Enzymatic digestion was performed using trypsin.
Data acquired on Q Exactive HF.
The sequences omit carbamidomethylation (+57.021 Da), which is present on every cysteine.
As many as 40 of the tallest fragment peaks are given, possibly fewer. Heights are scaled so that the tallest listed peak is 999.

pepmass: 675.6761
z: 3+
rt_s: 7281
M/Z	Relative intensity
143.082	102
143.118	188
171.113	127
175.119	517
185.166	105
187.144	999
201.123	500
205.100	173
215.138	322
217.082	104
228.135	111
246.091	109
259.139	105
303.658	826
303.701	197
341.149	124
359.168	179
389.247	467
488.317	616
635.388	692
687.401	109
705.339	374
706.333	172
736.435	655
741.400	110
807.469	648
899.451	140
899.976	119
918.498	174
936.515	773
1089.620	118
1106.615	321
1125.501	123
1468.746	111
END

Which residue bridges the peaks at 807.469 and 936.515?
The step is 129.046; glutamate (E) has residue mass 129.043 and matches it.

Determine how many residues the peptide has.
Length: 19 residues.

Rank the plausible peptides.
- AADTMLNMAGIEATFVITR - 0.99

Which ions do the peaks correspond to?
175.119 is y1, 389.247 is y3, 488.317 is y4, 635.388 is y5, 736.435 is y6, 807.469 is y7, 936.515 is y8, 1106.615 is y10, 143.082 is b2, 259.139 is y2-NH3, 918.498 is y8-H2O, 341.149 is b4-H2O, 143.118 is GI-CO internal, 171.113 is GI internal, 187.144 is IT-CO internal, 215.138 is IT internal, 217.082 is DT internal, 228.135 is LN internal, 246.091 is NM internal

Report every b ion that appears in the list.
b2.

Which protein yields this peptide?
Cyclic-di-AMP phosphodiesterase (IGS65_007480, A0AAX1K1C2), residues 575 to 593.